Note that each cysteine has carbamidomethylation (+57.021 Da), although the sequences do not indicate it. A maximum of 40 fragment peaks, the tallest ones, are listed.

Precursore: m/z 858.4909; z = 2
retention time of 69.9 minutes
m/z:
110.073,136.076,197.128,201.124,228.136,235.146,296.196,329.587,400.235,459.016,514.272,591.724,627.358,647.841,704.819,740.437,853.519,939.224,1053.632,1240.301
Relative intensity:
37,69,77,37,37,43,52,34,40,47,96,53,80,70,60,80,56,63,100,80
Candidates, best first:
1) ITVYADSLLLINPAGR, highly likely, 90%
PTMs: none
Elemental formula: C78H130N20O23
Theoretical neutral mass: 1714.9618 Da
Precursor mass error: +3.2 ppm
Share of listed intensity explained: 57%
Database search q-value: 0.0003
Order taken from the database: I1-D6, S7-L8, P13-R16
Marked peaks:
- imm. Y, 136.076
- b2-H2O, 197.128
- internal TV, 201.124
- b3-H2O, 296.196
- y4, 400.235
- y5, 514.272
- y6, 627.358
- y7, 740.437
- y8, 853.519
- y10, 1053.632

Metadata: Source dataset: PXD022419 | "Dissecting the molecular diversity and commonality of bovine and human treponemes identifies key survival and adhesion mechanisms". Recorded for this sample: material: cell pellet. Peptides were generated by digestion with trypsin. Acquisition was done on Q Exactive.